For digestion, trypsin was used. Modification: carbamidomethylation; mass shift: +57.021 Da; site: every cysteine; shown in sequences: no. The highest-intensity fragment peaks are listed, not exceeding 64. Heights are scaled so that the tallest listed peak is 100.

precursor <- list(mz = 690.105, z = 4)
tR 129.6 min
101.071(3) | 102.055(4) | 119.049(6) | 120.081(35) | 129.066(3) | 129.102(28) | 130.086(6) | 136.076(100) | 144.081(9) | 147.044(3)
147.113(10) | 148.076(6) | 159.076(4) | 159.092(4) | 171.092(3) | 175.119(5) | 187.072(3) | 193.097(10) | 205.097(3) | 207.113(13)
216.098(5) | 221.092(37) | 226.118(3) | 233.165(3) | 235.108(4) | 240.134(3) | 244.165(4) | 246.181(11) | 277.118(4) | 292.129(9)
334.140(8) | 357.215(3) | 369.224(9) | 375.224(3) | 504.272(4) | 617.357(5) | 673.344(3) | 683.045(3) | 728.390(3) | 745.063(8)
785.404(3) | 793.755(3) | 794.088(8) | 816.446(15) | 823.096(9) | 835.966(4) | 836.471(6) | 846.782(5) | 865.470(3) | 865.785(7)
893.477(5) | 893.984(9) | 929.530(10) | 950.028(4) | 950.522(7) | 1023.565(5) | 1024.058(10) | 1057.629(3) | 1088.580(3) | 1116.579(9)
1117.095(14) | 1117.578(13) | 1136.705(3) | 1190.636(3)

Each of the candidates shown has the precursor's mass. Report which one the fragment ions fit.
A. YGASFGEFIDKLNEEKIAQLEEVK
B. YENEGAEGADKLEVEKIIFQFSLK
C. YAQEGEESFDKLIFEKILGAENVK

The answer is A. Compare the matched b and y ions: 16 for A, 1 for B and 3 for C.

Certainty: 99%
Annotated peaks: 101.071: immonium Q, 102.055: immonium E, 120.081: immonium F, 129.066: int. GA, 129.102: y1-H2O, 130.086: y1-NH3, 136.076: immonium Y, 147.113: y1, 159.076: int. AS, 187.072: int. GE, 193.097: a2, 205.097: int. FG, 207.113: int. SF-CO, 216.098: int. GAS, 221.092: b2, 235.108: int. SF, 246.181: y2, 277.118: int. EF, 292.129: b3, 334.140: int. FGE, 357.215: y3-H2O, 375.224: y3, 504.272: y4, 617.357: y5, 728.390: y6-NH3, 793.755: y20+++, 794.088: y20+++ isotope, 816.446: y7, 835.966: y14++, 836.471: y14++ isotope, 893.477: y15++, 893.984: y15++ isotope, 929.530: y8, 950.028: y16++, 950.522: y16++ isotope, 1023.565: y17++, 1024.058: y17++ isotope, 1057.629: y9, 1116.579: y19++